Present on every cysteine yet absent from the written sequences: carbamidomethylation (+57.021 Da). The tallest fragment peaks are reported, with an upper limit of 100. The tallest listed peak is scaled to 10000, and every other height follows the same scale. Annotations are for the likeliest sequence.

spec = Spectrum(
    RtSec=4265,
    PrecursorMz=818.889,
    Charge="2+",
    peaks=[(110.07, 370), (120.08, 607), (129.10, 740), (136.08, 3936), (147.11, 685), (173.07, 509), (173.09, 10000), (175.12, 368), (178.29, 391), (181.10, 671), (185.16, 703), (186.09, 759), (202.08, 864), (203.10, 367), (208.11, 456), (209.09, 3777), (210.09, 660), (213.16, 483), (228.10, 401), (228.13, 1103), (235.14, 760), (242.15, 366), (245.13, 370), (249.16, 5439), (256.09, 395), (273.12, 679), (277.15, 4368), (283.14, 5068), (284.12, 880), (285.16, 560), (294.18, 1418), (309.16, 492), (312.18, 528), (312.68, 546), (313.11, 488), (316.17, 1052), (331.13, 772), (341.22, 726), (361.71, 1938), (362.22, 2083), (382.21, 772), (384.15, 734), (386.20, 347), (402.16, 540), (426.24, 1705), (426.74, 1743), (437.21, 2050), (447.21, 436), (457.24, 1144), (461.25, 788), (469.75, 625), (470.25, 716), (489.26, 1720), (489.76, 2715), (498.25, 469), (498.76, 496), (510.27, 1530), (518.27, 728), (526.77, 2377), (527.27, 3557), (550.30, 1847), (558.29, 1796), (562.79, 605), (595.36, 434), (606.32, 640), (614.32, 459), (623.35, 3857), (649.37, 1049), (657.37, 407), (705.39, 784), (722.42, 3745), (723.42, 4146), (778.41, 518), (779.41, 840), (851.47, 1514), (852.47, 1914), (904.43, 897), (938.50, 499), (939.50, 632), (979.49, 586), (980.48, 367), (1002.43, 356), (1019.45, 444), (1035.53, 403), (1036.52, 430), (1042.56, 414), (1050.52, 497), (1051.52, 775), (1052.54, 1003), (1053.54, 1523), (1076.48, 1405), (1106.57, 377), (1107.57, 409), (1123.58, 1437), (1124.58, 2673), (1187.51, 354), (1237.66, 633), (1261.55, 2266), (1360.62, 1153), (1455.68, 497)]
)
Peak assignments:
m/z 147.11: y1 +K
m/z 294.18: y2 +F
m/z 457.24: y3 +Y
m/z 558.29: y4 +T
m/z 657.37: y5 +V
m/z 904.43: y7 +SC
m/z 1019.45: y8 +D
m/z 1076.48: y9 +G
m/z 1261.55: y11 +GQ
m/z 1360.62: y12 +V
m/z 277.15: b2 +IY
m/z 129.10: y1-H2O
m/z 1002.43: y8-NH3
m/z 1187.51: y10-NH3
m/z 249.16: a2
m/z 285.16: internal VGQ
m/z 120.08: imm F
m/z 136.08: imm Y
Proposed peptide: IYVGQGDSCVTYFK, confident, 99%
PTMs: only the fixed ones
Matched intensity: 22%
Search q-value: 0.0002
Precursor neutral mass: 1635.763 Da

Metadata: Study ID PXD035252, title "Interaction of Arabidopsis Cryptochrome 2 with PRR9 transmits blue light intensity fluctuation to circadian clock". Sampled organism(s): Arabidopsis thaliana. Conditions of this sample: genotype: PRR9:PRR9-GFP transgenic; material: seedlings; treatment: blue light 40 µmol m-2 s-1; time: 5 h blue light from ZT0 (ZT5); medium: MS medium with 3% sucrose; extract: GFP-Trap immunoprecipitation of PRR9-GFP, on-bead trypsin digest. Proteins were cut into peptides with trypsin. The instrument was Orbitrap Fusion Lumos, and the fragmentation method was HCD.